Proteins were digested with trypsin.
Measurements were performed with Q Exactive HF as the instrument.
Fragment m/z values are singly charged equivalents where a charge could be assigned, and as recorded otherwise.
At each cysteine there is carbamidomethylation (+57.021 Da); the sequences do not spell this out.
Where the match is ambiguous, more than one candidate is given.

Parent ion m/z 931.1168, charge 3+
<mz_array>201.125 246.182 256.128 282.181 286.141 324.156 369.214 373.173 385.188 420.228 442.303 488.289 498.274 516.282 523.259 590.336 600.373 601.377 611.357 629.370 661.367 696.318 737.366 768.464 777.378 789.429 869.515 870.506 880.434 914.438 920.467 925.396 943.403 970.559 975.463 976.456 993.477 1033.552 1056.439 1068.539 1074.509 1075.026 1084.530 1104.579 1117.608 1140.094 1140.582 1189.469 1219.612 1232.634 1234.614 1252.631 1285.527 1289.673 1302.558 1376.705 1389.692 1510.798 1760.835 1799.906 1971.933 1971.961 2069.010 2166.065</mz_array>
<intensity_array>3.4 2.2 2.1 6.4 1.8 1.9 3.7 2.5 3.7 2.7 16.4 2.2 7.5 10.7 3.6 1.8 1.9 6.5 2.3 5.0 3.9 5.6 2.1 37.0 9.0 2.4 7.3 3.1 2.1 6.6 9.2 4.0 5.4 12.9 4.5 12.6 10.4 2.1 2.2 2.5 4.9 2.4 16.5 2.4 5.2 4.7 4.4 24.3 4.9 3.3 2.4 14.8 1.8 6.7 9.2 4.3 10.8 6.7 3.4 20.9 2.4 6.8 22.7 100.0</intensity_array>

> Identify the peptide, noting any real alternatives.
EPSLNTDDAMDILSGDFTTPASAPVVK
ID confidence: 99%

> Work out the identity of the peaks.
{"246.182": "y2+ +VK", "442.303": "y4+ +PV", "600.373": "y6+ +SA", "768.464": "y8+ +PA", "869.515": "y9+ +T", "970.559": "y10+ +T", "1289.673": "y13+ +GDF", "1376.705": "y14+ +S", "943.403": "b9+", "1189.469": "b11+ +MD", "1302.558": "b12+ +I", "523.259": "b5-H2O+", "925.396": "b9-H2O+", "1056.439": "b10-H2O+", "1285.527": "b12-NH3+", "286.141": "a3+", "256.128": "int(PAS)", "373.173": "int(LSGD)"}

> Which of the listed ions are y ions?
y2, y4, y6, y8, y9, y10, y13 and y14.

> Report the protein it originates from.
Calpastatin (cast, A0A8M3ALB2), residues 427 to 453.

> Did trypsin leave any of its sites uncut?
No site was missed.

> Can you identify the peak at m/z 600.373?
m/z 600.373 is due to y6+, that is, the last 6 residues (SAPVVK), charge 1+.